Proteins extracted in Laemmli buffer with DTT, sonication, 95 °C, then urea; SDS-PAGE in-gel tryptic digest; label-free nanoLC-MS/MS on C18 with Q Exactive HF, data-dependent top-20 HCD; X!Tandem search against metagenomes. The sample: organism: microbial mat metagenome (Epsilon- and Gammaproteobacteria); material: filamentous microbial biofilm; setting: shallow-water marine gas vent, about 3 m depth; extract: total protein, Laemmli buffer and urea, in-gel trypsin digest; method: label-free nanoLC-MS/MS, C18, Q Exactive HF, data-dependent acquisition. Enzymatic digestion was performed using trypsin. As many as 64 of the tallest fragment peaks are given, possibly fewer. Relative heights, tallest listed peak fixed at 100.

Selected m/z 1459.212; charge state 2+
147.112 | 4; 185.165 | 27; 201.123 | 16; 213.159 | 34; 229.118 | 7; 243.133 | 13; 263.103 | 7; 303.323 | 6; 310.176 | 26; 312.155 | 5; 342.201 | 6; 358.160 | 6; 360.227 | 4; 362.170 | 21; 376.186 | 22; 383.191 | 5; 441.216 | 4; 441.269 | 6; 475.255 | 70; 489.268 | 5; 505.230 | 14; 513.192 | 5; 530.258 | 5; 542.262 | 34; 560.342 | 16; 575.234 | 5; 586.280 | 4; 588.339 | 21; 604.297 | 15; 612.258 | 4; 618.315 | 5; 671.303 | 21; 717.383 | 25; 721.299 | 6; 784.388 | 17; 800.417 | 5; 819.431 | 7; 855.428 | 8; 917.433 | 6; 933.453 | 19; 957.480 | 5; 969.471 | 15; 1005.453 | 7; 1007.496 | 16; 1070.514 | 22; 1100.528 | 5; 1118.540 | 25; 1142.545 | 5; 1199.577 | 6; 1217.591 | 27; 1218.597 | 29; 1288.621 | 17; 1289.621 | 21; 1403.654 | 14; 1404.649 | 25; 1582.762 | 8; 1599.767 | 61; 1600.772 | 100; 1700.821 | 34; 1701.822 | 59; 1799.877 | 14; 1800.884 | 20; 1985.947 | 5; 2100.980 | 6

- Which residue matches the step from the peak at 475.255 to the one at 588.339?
  The difference is 113.084, which corresponds to leucine or isoleucine (L/I), residue mass 113.084.

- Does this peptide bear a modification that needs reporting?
  No, nothing to report.

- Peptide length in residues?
  A total of 26 residues.

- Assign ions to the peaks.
  147.112 y1 | 310.176 y2 | 441.216 y3 | 542.262 y4 | 671.303 y5 | 784.388 y6 | 855.428 y7 | 969.471 y8 | 1070.514 y9 | 1288.621 y11 | 1403.654 y12 | 1599.767 y14 | 1799.877 y16 | 213.159 b2 | 360.227 b3 | 475.255 b4 | 588.339 b5 | 717.383 b6 | 933.453 b8 | 1118.540 b10 | 1217.591 b11 | 1700.821 b16 | 800.417 b7-H2O | 1100.528 b10-H2O | 185.165 a2 | 560.342 a5 | 201.123 internal VT | 229.118 internal DI | 243.133 internal IE | 263.103 internal FD | 312.155 internal PVD | 358.160 internal DIE | 362.170 internal VFD | 376.186 internal FDI | 383.191 internal PVDA | 505.230 internal FDIE | 530.258 internal PVDAF | 1218.597 b11 isotope | 1289.621 y11 isotope | 1600.772 y14 isotope | 1701.822 b16 isotope | 1800.884 y16 isotope

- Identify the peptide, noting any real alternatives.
  1. IVFDIETDGQVTPVDAFTNALETMYK, secure, 99%